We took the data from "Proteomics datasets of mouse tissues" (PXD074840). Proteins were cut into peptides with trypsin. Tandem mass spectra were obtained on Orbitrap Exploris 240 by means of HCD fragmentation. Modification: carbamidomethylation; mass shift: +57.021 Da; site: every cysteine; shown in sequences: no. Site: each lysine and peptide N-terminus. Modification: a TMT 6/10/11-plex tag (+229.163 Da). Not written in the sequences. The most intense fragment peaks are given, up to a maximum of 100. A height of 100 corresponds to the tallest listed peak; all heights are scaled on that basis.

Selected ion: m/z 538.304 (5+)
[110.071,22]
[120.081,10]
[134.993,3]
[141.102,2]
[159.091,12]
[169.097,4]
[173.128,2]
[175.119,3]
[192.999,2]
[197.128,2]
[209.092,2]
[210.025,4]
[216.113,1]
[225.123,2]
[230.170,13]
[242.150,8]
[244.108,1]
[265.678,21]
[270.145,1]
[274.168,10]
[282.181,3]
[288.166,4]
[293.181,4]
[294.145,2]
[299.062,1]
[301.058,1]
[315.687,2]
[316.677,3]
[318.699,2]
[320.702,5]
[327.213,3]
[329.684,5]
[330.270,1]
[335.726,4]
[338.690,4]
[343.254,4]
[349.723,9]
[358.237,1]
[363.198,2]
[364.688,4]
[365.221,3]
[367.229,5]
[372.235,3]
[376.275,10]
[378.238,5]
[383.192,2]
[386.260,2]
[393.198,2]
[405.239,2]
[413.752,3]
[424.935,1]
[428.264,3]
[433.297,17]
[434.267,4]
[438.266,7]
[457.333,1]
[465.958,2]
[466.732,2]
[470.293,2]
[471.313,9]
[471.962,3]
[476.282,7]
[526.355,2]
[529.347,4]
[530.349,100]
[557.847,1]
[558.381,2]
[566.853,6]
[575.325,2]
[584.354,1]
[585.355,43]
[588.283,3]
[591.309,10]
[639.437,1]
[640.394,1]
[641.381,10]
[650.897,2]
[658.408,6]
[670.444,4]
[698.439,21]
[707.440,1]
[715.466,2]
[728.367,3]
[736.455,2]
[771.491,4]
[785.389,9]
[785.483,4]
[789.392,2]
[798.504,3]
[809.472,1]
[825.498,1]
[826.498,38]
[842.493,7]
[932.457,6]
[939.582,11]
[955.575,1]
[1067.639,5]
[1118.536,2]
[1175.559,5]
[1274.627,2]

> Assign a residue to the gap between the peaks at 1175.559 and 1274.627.
Observed 99.068, residue mass 99.068, matched to valine (V).

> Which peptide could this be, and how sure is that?
HAHTVKPALVGWFGHDLSTR
Reliability: 0.99
Also possible: n/a

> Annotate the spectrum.
immonium H 110.071; immonium F 120.081; immonium W 159.091; y1 175.119; intact tag 230.170; int. PAL 282.181; b3^2+ 288.166; b4-H2O^2+ 329.684; b4^2+ 338.690; y3 363.198; y6^2+ 364.688; b1 367.229; b6^3+ 378.238; y7^2+ 393.198; b8^3+ 434.267; b2 438.266; y8^2+ 466.732; b9^3+ 471.962; y4 476.282; int. KPA 526.355; b6-H2O^2+ 557.847; int. TVK 558.381; b6^2+ 566.853; b3 575.325; y10^2+ 588.283; y5 591.309; int. KPAL 639.437; b8^2+ 650.897; b9-H2O^2+ 698.439; b9^2+ 707.440; y6 728.367; y7 785.389; b11^2+ 785.483; y8 932.457; y9 1118.536; y10 1175.559; y11 1274.627

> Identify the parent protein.
Kynureninase (Kynu, Q9CXF0), residues 294 to 313.

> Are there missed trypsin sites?
No site was missed.